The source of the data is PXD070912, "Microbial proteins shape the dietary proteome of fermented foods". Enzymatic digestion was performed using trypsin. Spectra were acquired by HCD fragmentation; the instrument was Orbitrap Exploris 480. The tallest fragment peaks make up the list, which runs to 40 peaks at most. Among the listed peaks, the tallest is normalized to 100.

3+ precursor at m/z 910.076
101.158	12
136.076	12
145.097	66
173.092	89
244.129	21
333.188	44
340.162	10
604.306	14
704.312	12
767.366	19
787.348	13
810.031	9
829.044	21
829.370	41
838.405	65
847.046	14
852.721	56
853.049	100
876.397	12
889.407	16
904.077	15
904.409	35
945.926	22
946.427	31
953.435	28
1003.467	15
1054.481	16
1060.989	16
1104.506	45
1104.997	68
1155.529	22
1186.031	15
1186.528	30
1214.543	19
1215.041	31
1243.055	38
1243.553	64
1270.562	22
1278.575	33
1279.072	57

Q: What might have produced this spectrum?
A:
1. TAAGGYSDDINKQHDTTN[Deamidated]AYGVDTGR [confident]

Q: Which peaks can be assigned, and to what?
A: Y immonium = 136.076, a2 = 145.097, b2 = 173.092, b3 = 244.129, y3 = 333.188, b5-H2O = 340.162, y6 = 604.306, y13^2 = 704.312, y7 = 767.366, b15^2 = 787.348, b16-NH3^2 = 829.370, y8 = 838.405, y25^3 = 876.397, y16^2 = 889.407, precursor-H2O^3 = 904.077, precursor-NH3^3 = 904.409, b18^2 = 945.926, b18^2 isotope = 946.427, y9 = 953.435, y18^2 = 1003.467, y10 = 1054.481, y19^2 = 1060.989, y20^2 = 1104.506, y11 = 1155.529, y21^2 = 1186.031, y21^2 isotope = 1186.528, y22^2 = 1214.543, y22^2 isotope = 1215.041, y23^2 = 1243.055, y23^2 isotope = 1243.553, y12 = 1270.562, y24^2 = 1278.575, y24^2 isotope = 1279.072